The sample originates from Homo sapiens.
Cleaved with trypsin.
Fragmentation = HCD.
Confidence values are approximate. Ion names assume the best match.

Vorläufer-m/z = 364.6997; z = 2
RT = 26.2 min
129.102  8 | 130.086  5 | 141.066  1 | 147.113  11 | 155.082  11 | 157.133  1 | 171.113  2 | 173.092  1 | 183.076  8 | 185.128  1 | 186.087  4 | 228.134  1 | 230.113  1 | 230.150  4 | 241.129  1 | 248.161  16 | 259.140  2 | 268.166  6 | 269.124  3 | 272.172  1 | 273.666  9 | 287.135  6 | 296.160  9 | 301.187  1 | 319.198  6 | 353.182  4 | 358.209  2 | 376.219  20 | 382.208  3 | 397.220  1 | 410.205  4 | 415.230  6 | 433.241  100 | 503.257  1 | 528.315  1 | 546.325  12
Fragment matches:
147.11 y1 +K
248.16 y2 +T
319.20 y3 +A
376.22 y4 +G
433.24 y5 +G
546.33 y6 +L
273.67 y6++
183.08 b2 +[Gln->pyro-Glu]-QA
296.16 b3 +L
353.18 b4 +G
410.21 b5 +G
129.10 y1-H2O
130.09 y1-NH3
230.15 y2-H2O
301.19 y3-H2O
358.21 y4-H2O
415.23 y5-H2O
528.32 y6-H2O
155.08 a2
268.17 a3
382.21 a5
157.13 int(AL-CO)
171.11 int(LG)
173.09 int(AT)
185.13 int(AL)
186.09 int(GGA)
228.13 int(LGG)
230.11 int(GAT)
287.14 int(GGAT)
Assignment: [Gln->pyro-Glu]-QALGGATK 0.99
Error: -2.2 ppm; Explained intensity: 96%; Backbone bonds with an ion: 6 of 7; Observed mass: 727.385 Da; Order not fixed by the main ion series: Q1-A2